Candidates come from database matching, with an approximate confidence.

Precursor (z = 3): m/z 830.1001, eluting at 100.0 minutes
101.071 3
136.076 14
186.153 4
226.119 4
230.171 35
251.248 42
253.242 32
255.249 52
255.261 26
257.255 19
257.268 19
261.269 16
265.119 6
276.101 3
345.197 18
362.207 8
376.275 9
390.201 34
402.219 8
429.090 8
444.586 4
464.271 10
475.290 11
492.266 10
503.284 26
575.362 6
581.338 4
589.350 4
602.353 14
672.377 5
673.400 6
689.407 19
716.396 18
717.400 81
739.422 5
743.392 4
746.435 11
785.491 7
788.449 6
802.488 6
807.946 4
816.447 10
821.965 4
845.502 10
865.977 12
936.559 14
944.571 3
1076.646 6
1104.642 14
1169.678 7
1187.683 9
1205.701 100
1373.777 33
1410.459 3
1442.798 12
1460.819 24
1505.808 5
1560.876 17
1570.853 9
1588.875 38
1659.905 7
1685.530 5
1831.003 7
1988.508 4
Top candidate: [TMT6plex]-GEYK[TMT6plex]PATPASQAAM[Oxidation]QSLYT
Probability correct: 0.85
Also possible: other [0.15]
Chemical formula: C104[13C]8H176N24[15N]2O35S; Calculated mass: 2487.2721 Da; Error: +2.5 ppm; Matched intensity: 36%; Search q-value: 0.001; Specificity: one end was not made by the enzyme
Marked peaks:
936.559 b4
1104.642 b6
1205.701 b7
1373.777 b9
1460.819 b10
1588.875 b11
1659.905 b12
865.977 b13++
265.119 y2-H2O
1187.683 b7-H2O
1442.798 b10-H2O
1570.853 b11-H2O
1076.646 a6
1560.876 a11
101.071 Q immonium
136.076 Y immonium
230.171 cleaved tag

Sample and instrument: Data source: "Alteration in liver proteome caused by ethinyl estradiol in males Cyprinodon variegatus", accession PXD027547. The origin of the sample is Cyprinodon variegatus. Sample details: run type: fraction series; material: liver; sex: male; TMT mix: 5 ethinyl estradiol 100 ng/L pools and 5 solvent control (DMSO) pools; time: 7 days exposure. The enzyme used for digestion was trypsin. Mass spectrometer used: LTQ Orbitrap Elite.